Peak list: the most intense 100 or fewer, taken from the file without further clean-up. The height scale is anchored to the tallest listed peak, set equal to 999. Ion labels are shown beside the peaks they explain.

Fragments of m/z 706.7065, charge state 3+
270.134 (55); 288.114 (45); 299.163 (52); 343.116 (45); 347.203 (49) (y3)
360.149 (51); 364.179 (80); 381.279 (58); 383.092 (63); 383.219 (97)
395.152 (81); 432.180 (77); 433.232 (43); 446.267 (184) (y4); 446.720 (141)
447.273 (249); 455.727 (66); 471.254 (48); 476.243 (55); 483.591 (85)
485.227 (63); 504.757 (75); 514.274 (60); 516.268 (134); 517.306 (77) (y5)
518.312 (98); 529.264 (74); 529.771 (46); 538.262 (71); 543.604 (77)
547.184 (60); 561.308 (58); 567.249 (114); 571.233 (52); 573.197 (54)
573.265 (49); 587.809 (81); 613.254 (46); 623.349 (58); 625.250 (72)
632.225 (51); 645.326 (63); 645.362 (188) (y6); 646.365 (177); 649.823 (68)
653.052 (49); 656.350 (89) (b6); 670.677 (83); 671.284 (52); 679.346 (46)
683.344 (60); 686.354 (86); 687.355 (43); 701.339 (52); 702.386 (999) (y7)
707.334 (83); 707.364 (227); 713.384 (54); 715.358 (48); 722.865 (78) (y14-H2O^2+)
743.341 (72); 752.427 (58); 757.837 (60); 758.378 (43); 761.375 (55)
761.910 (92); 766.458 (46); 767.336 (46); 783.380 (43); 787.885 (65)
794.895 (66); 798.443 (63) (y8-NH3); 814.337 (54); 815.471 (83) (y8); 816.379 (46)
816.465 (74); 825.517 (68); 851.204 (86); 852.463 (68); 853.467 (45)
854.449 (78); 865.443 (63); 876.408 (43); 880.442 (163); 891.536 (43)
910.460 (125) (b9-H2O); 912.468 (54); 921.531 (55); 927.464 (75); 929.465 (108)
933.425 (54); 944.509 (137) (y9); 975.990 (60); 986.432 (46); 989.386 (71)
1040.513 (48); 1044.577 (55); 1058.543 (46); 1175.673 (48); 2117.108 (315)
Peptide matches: {"INSLLDANSFVEIGQAVTAR": "90%"}
Monoisotopic mass: 2117.1117 Da; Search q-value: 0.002; Precursor neutral mass: 2117.098 Da; Stretches of unproven order: I1-D6, A7-V11, T18-R20

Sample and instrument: Peptides were generated by digestion with trypsin.